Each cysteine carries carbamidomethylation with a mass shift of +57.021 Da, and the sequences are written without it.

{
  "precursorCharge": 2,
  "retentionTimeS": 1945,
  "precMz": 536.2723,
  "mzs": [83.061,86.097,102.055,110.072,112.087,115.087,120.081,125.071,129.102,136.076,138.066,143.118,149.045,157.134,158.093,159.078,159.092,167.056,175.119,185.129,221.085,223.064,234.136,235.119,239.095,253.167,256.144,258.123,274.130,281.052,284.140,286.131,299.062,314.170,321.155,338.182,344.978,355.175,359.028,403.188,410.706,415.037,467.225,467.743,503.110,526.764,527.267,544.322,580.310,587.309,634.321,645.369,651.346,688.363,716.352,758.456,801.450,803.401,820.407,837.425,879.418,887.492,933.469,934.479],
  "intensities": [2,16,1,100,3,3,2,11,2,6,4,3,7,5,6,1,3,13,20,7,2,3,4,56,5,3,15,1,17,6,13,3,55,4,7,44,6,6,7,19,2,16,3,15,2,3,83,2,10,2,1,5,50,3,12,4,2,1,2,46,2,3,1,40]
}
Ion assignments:
y1 175.119
y2 338.182
y3 467.225
y4 580.310
y5 651.346
y6 837.425
y7 934.479
y7++ 467.743
b2 235.119
y1-NH3 158.093
y2-NH3 321.155
y5-NH3 634.321
y6-NH3 820.407
y6-NH3++ 410.706
b3-H2O 403.188
b5-H2O 587.309
b6-H2O 716.352
b7-H2O 879.418
precursor-H2O++ 527.267
int(AL-CO) 157.134
int(AL) 185.129
int(PW-CO) 256.144
int(WA) 258.123
int(PW) 284.140
int(ALE) 314.170
int(PWA) 355.175
imm L/I 86.097
imm E 102.055
imm H 110.072
imm R-NH3 112.087
imm Y 136.076
imm W 159.092
Best match: HPWALEYR
Estimated probability: 99%
Molecular formula: C51H70N14O12 | Calculated mass: 1070.5298 Da | Mass error: +0.3 ppm | Bond coverage: 7 of 7 | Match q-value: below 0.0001

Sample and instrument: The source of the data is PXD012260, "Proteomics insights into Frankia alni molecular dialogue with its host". Organism of origin: Frankia alni ACN14a. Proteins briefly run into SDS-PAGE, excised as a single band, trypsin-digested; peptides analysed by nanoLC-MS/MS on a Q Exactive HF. Sample conditions: strain: ACN14a. The proteins had been digested by trypsin.